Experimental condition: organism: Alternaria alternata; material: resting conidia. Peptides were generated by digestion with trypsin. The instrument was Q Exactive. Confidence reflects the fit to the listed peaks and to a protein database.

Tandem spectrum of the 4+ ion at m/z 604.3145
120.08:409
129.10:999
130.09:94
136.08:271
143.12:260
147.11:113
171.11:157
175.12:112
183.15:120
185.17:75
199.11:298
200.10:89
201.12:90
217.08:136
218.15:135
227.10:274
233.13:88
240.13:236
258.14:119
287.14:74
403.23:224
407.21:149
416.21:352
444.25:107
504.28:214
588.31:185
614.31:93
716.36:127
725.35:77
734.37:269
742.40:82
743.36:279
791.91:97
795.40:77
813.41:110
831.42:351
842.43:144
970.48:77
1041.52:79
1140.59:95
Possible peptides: {"GIEKGEEVAGAVKESVPETTGQAK": "99%"}
Monoisotopic mass: 2413.2336 Da
Bonds covered: 12 of 23
Protein: Lea domain protein (AA0117_g513, A0A177DXP4)
Residues the ladder does not order: G1-I2, E3-E7, A9-G10, K13-V16, E18-T19, G21-Q22
What each peak is: 129.10 (y1-H2O); 130.09 (y1-NH3); 143.12 (a2); 147.11 (y1); 171.11 (b2); 199.11 (int PE-CO); 200.10 (int QA); 201.12 (y2-NH3); 217.08 (int ES); 218.15 (y2); 227.10 (int PE); 240.13 (int EK-H2O); 258.14 (int EK); 287.14 (int TGQ); 403.23 (y4); 407.21 (y8-H2O++); 416.21 (y8++); 504.28 (y5); 716.36 (y7-H2O); 725.35 (b7-H2O); 734.37 (y7); 742.40 (y15-H2O++); 743.36 (b7); 813.41 (y8-H2O); 831.42 (y8); 842.43 (b8); 970.48 (b10); 1041.52 (b11); 1140.59 (b12)